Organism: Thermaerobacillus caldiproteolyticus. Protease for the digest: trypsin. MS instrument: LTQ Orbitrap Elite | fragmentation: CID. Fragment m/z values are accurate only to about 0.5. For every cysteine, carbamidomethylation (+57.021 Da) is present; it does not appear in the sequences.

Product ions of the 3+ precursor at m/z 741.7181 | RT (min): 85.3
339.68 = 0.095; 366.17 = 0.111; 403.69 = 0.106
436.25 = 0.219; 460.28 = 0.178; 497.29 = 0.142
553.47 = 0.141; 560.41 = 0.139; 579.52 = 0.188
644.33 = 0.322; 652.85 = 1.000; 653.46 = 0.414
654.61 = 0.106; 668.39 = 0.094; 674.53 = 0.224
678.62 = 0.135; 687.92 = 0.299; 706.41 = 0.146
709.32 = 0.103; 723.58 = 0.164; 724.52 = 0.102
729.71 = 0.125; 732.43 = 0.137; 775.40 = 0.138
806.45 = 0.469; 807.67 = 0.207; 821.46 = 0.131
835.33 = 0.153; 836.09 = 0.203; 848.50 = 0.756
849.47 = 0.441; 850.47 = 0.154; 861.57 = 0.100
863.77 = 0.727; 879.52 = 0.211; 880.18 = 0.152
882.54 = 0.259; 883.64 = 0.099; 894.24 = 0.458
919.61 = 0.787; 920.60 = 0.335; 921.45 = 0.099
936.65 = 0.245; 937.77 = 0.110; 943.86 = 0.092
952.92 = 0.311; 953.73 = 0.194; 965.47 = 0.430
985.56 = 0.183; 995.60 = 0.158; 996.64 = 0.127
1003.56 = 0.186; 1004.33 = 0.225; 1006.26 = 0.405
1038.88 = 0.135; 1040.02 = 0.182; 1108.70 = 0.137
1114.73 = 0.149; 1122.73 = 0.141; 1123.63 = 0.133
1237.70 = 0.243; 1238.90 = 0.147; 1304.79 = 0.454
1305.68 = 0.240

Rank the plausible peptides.
HAGISIVQIPDGVDFGDGNIAK
Probability: 0.99
Alternative assignments: none

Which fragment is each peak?
m/z 579.52: b6
m/z 644.33: b13 2+
m/z 652.85: y13 2+
m/z 674.53: y7
m/z 678.62: b7
m/z 806.45: b8
m/z 821.46: y8
m/z 861.57: b17 2+
m/z 879.52: y17 2+
m/z 919.61: b9
m/z 920.60: b9 isotope
m/z 936.65: y9
m/z 937.77: y9 isotope
m/z 1003.56: b20 2+
m/z 1304.79: y13
m/z 1305.68: y13 isotope